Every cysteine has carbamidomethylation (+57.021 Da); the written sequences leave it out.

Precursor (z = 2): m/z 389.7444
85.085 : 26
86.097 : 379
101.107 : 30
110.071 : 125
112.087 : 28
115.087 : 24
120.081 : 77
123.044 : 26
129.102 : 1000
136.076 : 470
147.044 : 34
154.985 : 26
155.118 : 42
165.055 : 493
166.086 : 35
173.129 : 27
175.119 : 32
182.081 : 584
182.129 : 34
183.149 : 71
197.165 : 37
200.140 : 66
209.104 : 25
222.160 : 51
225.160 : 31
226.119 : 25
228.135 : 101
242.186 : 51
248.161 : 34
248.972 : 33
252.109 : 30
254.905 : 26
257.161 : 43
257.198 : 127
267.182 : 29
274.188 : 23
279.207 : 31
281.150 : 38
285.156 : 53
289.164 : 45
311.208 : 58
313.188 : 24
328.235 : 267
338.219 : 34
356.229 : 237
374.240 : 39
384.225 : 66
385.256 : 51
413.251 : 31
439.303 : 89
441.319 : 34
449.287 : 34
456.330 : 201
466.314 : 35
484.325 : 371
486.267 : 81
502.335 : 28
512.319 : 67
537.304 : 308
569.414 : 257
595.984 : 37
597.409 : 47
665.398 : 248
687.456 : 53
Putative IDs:
  LKKAGVY, 0.90
  IKKGGIY, 0.10
The evidence is split between these peptides.
Calculated mass: 777.4749 Da | Precursor mass error: -0.8 ppm | Matched intensity: 44% | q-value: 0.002 | Precursor neutral mass: 777.474 Da | Termini: one end was not made by the enzyme
Interpreted peaks (best match):
86.097 L/I immonium
101.107 K immonium
136.076 Y immonium
182.081 y1
225.160 b2-17
228.135 int. AGV
242.186 b2
257.161 int. KAG
281.150 y2
328.235 int. KKA
356.229 int. KAGV
385.256 int. KKAG
441.319 b4
537.304 y5
569.414 a6
597.409 b6
665.398 y6

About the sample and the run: Origin (species): Caenorhabditis elegans. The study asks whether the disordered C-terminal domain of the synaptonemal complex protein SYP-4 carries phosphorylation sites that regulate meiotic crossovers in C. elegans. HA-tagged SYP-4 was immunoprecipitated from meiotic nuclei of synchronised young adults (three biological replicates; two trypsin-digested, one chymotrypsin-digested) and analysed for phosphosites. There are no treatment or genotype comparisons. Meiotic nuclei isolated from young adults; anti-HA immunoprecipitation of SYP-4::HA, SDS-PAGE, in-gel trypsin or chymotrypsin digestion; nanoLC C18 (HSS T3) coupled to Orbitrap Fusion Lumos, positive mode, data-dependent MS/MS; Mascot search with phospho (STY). The sample: strain: syp-4::ha(ie29); gfp::cosa-1(meIs8); genotype: HA-tagged SYP-4, GFP-tagged COSA-1; material: meiotic nuclei from germline; time: young adult (48 hours after L1); medium: peptone-enriched nematode growth medium with E. coli OP50; treatment: bait: anti-HA antibody (SYP-4::HA); extract: anti-HA immunoprecipitation, in-gel digestion. Proteolytic enzyme: chymotrypsin.